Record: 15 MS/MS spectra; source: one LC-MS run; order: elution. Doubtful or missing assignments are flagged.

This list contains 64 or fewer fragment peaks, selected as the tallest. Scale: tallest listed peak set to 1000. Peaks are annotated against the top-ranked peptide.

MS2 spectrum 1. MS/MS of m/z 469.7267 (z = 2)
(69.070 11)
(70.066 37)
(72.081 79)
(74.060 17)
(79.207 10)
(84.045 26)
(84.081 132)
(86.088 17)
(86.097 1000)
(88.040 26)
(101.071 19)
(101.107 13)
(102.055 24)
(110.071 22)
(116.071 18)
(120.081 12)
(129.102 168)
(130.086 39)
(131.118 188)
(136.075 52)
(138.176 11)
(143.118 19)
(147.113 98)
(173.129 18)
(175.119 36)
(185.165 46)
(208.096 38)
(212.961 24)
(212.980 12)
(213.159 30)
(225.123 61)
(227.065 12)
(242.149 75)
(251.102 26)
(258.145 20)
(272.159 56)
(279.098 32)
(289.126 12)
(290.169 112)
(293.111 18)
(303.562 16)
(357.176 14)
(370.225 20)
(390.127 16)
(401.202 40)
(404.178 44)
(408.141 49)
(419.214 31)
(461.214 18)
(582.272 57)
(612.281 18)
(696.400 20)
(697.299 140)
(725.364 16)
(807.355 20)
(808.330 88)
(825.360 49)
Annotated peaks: 84.05: immonium E-H2O; 84.08: immonium K-NH3; 86.10: immonium L/I; 88.04: immonium D; 101.07: immonium Q; 101.11: immonium K; 102.06: immonium E; 129.10: y1-H2O; 130.09: y1-NH3; 136.08: immonium Y; 147.11: y1; 225.12: b2-NH3; 242.15: b2; 251.10: int DY-CO; 272.16: y2-H2O; 279.10: int DY; 290.17: y2; 293.11: int YE; 357.18: b3; 390.13: int DYE-H2O; 401.20: y3-H2O; 404.18: y6-H2O 2+; 408.14: int DYE; 419.21: y3; 461.21: precursor-NH3 2+; 582.27: y4; 697.30: y5; 807.36: y6-H2O; 808.33: y6-NH3; 825.36: y6
Top hit: LQDYEE[+14.0157]K
Reliability: fairly high
Modifications: methylation on E6
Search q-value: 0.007
From protein: Ezrin (EZR, P31976)
Taxon: Bos taurus

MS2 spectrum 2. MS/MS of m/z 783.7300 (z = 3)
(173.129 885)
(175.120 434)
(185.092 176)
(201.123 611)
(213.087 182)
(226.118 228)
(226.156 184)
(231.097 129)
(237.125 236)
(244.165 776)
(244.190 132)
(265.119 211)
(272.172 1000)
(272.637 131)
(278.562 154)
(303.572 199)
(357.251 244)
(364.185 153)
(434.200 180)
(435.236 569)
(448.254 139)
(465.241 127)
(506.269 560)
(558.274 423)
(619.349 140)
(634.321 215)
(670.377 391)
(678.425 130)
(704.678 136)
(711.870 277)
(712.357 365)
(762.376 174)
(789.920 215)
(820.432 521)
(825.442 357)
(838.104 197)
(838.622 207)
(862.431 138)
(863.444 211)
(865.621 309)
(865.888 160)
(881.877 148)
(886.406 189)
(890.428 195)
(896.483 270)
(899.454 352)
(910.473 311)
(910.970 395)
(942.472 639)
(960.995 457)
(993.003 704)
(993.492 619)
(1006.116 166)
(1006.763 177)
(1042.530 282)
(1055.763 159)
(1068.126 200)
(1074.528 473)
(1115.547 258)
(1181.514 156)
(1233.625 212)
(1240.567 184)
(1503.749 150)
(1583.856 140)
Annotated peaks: 173.13: a2; 175.12: y1; 201.12: b2; 364.19: b3; 434.20: y4; 465.24: b4; 558.27: y10 2+; 634.32: y6; 711.87: y13 2+; 762.38: y7; 789.92: y14 2+; 825.44: y15 2+; 890.43: y8; 910.47: y17-CH4SO 2+; 910.97: y17-CH4SO 2+ 13C; 942.47: y17 2+; 961.00: y18-CH4SO 2+; 993.00: y18 2+; 1042.53: y19-CH4SO 2+; 1074.53: y19 2+; 1115.55: y10; 1233.63: b11
Top hit: SLYTSM[+15.9949]ARPPLPQQQSIGSDR isolated at M+1
Reliability: high
Modifications: oxidation on M6
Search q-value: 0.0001
From protein: Myosin IE (MYO1E, A0AAA9S635)
Taxon: Bos taurus

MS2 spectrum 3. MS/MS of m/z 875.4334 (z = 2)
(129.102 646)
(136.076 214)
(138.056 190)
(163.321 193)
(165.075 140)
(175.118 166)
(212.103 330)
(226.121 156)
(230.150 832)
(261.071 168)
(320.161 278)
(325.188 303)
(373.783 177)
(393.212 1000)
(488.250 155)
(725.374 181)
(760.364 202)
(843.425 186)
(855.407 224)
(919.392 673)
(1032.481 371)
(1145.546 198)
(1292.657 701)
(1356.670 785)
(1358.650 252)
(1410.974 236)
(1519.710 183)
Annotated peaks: 136.08: immonium Y; 175.12: y1; 212.10: int PN; 230.15: b2; 325.19: int PNL; 393.21: b3; 488.25: int YPNL; 760.36: y12 2+; 919.39: y7; 1032.48: y8; 1292.66: y11-CH4SO; 1356.67: y11; 1519.71: y12
Top hit: TKYPNLISYSYM[+15.9949]PR isolated at M+1
Reliability: fairly high
Modifications: oxidation on M12
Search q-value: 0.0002
From protein: Epoxide hydrolase 1 (EPHX1, A0A3Q1M9R4)
Taxon: Bos taurus

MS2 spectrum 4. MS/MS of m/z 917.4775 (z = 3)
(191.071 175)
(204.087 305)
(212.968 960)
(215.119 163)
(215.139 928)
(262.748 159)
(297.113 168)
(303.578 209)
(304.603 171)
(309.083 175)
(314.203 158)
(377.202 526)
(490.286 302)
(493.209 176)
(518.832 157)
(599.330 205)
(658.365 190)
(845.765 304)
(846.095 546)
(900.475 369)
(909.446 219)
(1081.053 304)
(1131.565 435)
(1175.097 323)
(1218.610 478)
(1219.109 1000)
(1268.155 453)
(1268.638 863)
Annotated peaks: 215.14: b2; 314.20: b3; 377.20: y3; 490.29: y4; 599.33: b11 2+; 845.77: y22 3+; 846.10: y22 3+ 13C; 1081.05: b19 2+; 1131.57: y19 2+; 1175.10: y20 2+; 1218.61: y21 2+; 1219.11: y21 2+ 13C; 1268.16: y22 2+
Top hit: TIVSSVNKRPDFQTTGQWDVITEK isolated at M+1
Reliability: fairly high
Modifications: none
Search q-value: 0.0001
From protein: Flavin-containing monooxygenase 3 (FMO3, Q8HYJ9)
Taxon: Bos taurus

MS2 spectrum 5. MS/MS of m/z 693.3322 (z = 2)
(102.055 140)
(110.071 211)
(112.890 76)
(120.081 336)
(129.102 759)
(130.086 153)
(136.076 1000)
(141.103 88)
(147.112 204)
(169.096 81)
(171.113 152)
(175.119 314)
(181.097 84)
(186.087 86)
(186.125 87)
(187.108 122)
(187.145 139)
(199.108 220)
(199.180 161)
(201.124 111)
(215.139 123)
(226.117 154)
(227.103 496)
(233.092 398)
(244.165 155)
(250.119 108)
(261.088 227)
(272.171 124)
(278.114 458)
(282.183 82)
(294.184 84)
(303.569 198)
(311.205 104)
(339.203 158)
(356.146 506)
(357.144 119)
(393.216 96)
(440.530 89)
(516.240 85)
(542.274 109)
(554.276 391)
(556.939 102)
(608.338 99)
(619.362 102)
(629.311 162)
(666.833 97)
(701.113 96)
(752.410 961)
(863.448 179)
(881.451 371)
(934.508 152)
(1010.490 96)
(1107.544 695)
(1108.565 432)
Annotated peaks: 102.06: immonium E; 120.08: immonium F; 136.08: immonium Y; 175.12: y1; 199.11: int PE-CO; 227.10: int PE; 250.12: a2; 261.09: b2-NH3; 278.11: b2; 356.15: int PEE; 542.27: y4; 554.28: y9 2+; 752.41: y6; 863.45: y7-H2O; 881.45: y7; 1010.49: y8; 1107.54: y9
Top hit: YNPEEPIYFGR isolated at M+1
Reliability: high
Modifications: none
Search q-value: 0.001
From protein: Glycoprotein-N-acetylgalactosamine 3-beta-galactosyltransferase 1 (C1GALT1, Q0VC84)
Taxon: Bos taurus

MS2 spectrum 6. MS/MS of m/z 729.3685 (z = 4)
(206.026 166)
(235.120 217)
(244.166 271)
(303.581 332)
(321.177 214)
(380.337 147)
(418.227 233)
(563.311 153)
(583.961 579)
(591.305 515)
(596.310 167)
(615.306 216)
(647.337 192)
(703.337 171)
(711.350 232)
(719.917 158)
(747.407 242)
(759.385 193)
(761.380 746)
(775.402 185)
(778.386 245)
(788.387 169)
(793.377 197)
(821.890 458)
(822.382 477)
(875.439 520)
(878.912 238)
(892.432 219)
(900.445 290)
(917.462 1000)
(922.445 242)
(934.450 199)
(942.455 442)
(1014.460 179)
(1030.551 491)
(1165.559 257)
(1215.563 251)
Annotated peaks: 235.12: int PH; 418.23: y4; 563.31: a5; 591.31: b5; 647.34: y6; 703.34: b12-NH3 2+; 759.39: b7; 761.38: y7; 821.89: b14 2+; 900.45: y9-NH3; 917.46: y9; 922.45: b8; 942.46: b16 2+; 1030.55: y10; 1165.56: b10
Top hit: GLPHWPAYDQKEGYLQIGVNTQAAEK isolated at M+1
Reliability: fairly high
Modifications: none
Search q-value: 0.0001
From protein: Carboxylic ester hydrolase (BREH1, F6RL89)
Taxon: Bos taurus

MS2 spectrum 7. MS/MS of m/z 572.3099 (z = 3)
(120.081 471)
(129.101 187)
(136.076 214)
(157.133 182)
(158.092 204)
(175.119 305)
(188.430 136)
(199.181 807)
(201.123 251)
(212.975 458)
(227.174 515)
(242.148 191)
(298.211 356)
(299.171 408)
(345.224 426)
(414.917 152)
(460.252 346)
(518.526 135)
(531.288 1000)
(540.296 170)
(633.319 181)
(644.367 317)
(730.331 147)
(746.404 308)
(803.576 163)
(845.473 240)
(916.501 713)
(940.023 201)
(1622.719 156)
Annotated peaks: 158.09: a2; 175.12: y1; 298.21: int ALL; 299.17: b3; 345.22: y3; 460.25: y4; 531.29: y5; 644.37: y6
Top hit: NALLQLSDSQIADVAR isolated at M+1
Reliability: fairly high
Modifications: none
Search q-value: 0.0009
From protein: U5 small nuclear ribonucleoprotein 200 kDa helicase (SNRNP200, E1BH78)
Taxon: Bos taurus

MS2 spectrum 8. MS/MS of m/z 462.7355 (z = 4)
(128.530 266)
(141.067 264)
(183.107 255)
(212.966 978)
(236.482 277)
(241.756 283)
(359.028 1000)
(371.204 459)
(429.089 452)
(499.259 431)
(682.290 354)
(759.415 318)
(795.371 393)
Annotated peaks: -
Top hit: no confident match

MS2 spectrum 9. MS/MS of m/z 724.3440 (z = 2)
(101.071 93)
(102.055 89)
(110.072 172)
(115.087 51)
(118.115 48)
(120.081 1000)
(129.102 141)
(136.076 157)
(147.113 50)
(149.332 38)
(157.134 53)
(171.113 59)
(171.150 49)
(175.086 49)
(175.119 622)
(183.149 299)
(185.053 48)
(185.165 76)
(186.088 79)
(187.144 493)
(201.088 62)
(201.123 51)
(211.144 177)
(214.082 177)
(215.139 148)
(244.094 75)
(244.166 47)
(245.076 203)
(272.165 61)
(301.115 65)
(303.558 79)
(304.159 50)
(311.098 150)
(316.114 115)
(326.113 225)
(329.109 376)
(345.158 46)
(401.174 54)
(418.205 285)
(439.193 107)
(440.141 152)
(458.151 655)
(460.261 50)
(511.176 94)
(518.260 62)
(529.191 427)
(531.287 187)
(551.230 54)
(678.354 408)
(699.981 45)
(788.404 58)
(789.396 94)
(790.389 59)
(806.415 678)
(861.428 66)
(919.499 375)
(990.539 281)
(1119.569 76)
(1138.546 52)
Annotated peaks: 101.07: immonium Q; 102.06: immonium E; 120.08: immonium F; 175.12: y1; 186.09: a2; 201.09: int EA; 214.08: b2; 244.09: int NE; 245.08: int DE; 301.12: a3; 304.16: y2; 311.10: b3-H2O; 316.11: int ADE; 329.11: b3; 401.17: y3-NH3; 418.21: y3; 440.14: b4-H2O; 458.15: b4; 511.18: b5-H2O; 529.19: b5; 531.29: y4; 678.35: y5; 788.40: y6-H2O; 789.40: y6-NH3; 806.42: y6; 919.50: y7; 990.54: y8; 1119.57: y9
Top hit: [+27.9949]-NADEAIQFINER
Reliability: fairly high
Modifications: formylation on the N-terminus
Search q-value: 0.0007
From protein: Aldehyde dehydrogenase family 3 member A2 (ALDH3A2, A0A3Q1LJ52)
Taxon: Bos taurus

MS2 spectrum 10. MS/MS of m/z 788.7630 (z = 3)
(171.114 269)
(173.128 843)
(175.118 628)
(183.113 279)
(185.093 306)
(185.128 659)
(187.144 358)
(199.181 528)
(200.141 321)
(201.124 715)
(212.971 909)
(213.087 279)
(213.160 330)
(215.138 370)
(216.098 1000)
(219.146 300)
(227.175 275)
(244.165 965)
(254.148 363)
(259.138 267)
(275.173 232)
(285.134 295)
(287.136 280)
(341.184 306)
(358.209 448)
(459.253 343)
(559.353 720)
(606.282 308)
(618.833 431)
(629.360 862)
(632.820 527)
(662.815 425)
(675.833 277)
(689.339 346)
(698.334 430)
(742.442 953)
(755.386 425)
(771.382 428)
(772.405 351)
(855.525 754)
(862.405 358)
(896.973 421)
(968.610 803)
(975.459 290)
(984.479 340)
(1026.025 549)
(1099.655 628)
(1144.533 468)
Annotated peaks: 185.13: b2; 244.17: y2; 341.18: y3-NH3; 358.21: y3; 459.25: y4; 629.36: y6; 632.82: b11 2+; 689.34: b12-H2O 2+; 698.33: b12 2+; 742.44: y7; 855.53: y8; 968.61: y9; 1026.03: y18 2+; 1099.66: y10
Top hit: LAKEEGWLAEHMLILGITNPK isolated at M+1
Reliability: high
Modifications: none
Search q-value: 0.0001
From protein: Phosphoenolpyruvate carboxykinase, cytosolic [GTP] (PCK1, Q8HYZ4)
Taxon: Bos taurus

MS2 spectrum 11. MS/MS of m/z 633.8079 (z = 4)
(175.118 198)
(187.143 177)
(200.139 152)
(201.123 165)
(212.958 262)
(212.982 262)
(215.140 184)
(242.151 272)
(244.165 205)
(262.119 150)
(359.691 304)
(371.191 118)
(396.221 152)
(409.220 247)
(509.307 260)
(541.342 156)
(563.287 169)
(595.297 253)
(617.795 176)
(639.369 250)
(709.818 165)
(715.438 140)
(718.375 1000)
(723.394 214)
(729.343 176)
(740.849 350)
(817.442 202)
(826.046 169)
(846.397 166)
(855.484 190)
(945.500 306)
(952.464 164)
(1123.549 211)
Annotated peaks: 175.12: y1; 396.22: int NPAL; 409.22: y3; 595.30: y4; 617.80: y10-NH3 2+; 723.39: y5; 740.85: y12 2+; 952.46: b8; 1123.55: y9
Top hit: SPNPALWWVNDQGDEVKWSFR isolated at M+1
Reliability: fairly high
Modifications: none
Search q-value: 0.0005
From protein: Acyl-coenzyme A synthetase ACSM1, mitochondrial (ACSM1, Q9BEA2)
Taxon: Bos taurus

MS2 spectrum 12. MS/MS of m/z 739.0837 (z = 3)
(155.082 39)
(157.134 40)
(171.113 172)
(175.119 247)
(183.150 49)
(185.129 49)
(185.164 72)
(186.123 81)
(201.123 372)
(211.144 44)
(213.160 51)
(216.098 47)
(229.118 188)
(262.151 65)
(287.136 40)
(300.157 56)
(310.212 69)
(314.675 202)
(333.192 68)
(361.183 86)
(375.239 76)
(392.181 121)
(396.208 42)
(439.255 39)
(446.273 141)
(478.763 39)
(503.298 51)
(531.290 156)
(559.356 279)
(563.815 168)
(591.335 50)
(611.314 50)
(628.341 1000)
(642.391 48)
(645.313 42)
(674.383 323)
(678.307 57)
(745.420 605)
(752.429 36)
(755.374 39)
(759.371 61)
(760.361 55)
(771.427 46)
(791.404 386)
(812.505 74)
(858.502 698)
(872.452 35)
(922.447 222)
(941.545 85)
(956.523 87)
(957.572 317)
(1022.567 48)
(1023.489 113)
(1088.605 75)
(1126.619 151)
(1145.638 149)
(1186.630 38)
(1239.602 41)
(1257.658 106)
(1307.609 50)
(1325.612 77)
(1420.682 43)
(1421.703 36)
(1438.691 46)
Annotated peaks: 157.13: int LA-CO; 171.11: b2; 175.12: y1; 183.15: int PL-CO; 185.13: int LA; 185.16: int LV-CO; 186.12: int GK; 201.12: int LS; 211.14: int PL; 213.16: int LV; 229.12: int VE; 262.15: y2; 300.16: int LAD; 310.21: int PLV; 333.19: int FGK; 375.24: y3; 439.26: int PLVE; 446.27: y4; 503.30: b5; 559.36: y5; 563.82: b11 2+; 628.34: y12-H2O 2+; 674.38: y6; 745.42: y7; 812.51: b8; 858.50: y8; 941.55: b9; 957.57: y9; 1022.57: y19 2+; 1088.61: y10; 1126.62: b11; 1145.64: y11; 1257.66: b12
Top hit: VAFGKPLVEQGMVLADIALSR isolated at M+1
Reliability: high
Modifications: none
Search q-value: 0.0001
From protein: Acyl-CoA dehydrogenase family member 11 (ACAD10, A0A3Q1M516)
Taxon: Bos taurus

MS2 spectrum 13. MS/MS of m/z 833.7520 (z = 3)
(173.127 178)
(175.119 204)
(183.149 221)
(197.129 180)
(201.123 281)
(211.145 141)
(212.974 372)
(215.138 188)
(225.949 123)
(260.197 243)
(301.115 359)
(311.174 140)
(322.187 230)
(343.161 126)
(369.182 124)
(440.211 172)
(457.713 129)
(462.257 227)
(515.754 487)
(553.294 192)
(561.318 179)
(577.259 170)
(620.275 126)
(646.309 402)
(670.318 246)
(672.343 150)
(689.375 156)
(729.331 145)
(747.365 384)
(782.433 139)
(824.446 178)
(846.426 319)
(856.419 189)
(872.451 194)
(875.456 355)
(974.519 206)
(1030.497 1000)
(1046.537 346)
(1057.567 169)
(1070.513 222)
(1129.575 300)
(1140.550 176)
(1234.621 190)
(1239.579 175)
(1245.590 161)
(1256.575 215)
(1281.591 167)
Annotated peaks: 260.20: y2; 301.12: b3; 462.26: y4; 561.32: y5; 577.26: b5; 672.34: b6-H2O; 689.38: y6; 875.46: y7; 974.52: y8; 1057.57: y9-CH4SO; 1234.62: y10; 1245.59: b13-H2O
Top hit: DGQYLLTGGDSGVLM[+15.9949]VWQVSDLK isolated at M+2
Reliability: fairly high
Modifications: oxidation on M15
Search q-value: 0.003
From protein: Lipopolysaccharide-responsive and beige-like anchor protein (LRBA, A0A3Q1MGD3)
Taxon: Bos taurus

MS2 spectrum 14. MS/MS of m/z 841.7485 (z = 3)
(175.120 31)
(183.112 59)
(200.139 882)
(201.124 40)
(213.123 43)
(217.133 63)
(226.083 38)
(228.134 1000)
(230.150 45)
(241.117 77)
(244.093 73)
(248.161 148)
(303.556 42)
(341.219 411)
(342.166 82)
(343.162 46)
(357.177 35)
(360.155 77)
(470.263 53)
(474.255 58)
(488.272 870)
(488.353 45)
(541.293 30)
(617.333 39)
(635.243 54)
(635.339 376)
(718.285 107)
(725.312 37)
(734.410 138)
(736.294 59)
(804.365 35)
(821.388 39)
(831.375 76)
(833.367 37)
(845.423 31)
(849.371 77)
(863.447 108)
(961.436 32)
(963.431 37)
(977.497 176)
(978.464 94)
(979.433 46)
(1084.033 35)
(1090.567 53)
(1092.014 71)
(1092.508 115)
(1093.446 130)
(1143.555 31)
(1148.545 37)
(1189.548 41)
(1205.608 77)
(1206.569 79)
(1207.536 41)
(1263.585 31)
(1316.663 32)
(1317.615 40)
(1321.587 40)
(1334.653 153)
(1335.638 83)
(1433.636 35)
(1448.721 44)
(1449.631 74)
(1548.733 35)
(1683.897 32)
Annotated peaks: 200.14: a2; 213.12: int PE[+14.0157]-CO; 228.13: b2; 230.15: y2-H2O; 241.12: int PE[+14.0157]; 244.09: int DQ; 248.16: y2; 341.22: b3; 342.17: int PE[+14.0157]T; 343.16: int DLN; 357.18: int LNE; 360.16: int PFD; 470.26: y4-H2O; 488.27: y4; 617.33: y5-H2O; 635.34: y5; 734.41: y6; 736.29: int PFDQM[+15.9949]T; 863.45: y7; 961.44: y16-NH3 2+; 977.50: y8; 1090.57: y9; 1092.01: y18 2+; 1092.51: y18 2+ 13C; 1148.55: y19 2+; 1205.61: y10; 1317.62: y11-NH3; 1334.65: y11
Top hit: NIIPFDQM[+15.9949]TIEDLNEVFPE[+14.0157]TK
Reliability: fairly high
Modifications: oxidation on M8 and methylation on E19
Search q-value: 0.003
From protein: ATP synthase peripheral stalk subunit d, mitochondrial (ATP5PD, P13620)
Taxon: Bos taurus

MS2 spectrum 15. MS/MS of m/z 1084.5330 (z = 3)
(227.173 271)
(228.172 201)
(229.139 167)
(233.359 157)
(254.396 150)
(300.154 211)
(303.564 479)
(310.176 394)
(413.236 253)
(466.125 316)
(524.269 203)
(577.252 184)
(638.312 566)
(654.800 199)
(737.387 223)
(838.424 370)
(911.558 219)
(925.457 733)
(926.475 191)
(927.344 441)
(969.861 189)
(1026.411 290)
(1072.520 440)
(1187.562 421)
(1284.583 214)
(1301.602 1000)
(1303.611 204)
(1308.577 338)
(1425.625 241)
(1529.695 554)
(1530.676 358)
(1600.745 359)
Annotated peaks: 227.17: int LL; 228.17: int VK; 300.15: int LAD; 310.18: y2; 413.24: int LLAD; 466.13: b5; 524.27: y4; 638.31: y5; 654.80: b13-H2O 2+; 737.39: y6; 838.42: y7; 925.46: y8; 927.34: b9; 1026.41: b10; 1072.52: y9; 1187.56: y10; 1284.58: y11-NH3; 1301.60: y11; 1308.58: b13-H2O; 1529.70: y13; 1600.75: y14
Top hit: AAGC[+47.9847]DFTNVVKATVLLADINDFSTVNDVYK
Reliability: very low

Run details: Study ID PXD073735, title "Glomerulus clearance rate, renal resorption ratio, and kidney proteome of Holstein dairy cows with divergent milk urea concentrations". Taxon: Bos taurus. The study asks why Holstein dairy cows with high milk urea concentrations have lower renal clearance of urea, uric acid and creatinine. It compares renal clearance and the kidney cortex and medulla proteome of 9 high-milk-urea cows with 9 low-milk-urea cows kept on the same diet. Experimental condition: strain: German Holstein; material: kidney cortex and medulla; medium: total mixed ration, 15% crude protein. Proteolysis: trypsin. Acquired on Q Exactive HF.